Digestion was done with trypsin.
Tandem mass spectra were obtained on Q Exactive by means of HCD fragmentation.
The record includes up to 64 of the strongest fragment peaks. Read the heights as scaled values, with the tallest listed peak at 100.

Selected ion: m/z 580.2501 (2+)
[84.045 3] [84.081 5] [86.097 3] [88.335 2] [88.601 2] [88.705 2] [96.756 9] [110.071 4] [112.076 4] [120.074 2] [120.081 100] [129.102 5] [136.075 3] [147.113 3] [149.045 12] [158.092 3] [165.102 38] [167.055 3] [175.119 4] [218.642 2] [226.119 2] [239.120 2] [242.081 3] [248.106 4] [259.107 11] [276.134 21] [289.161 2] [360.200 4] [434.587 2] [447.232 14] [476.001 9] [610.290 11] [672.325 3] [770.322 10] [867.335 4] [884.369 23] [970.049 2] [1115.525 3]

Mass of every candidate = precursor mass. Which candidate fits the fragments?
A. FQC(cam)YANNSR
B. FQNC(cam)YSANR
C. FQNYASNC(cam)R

B (FQNC(cam)YSANR). The b and y ions that match come to 3 for A, 8 for B and 4 for C.

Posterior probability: 0.99
Identified fragments:
84.045 → imm(Q-17)
120.081 → imm(F)
136.075 → imm(Y)
158.092 → y(1)-17
175.119 → y(1)
259.107 → b(2)-17
276.134 → b(2)
289.161 → y(2)
360.200 → y(3)
447.232 → y(4)
610.290 → y(5)
770.322 → y(6)
867.335 → y(7)-17
884.369 → y(7)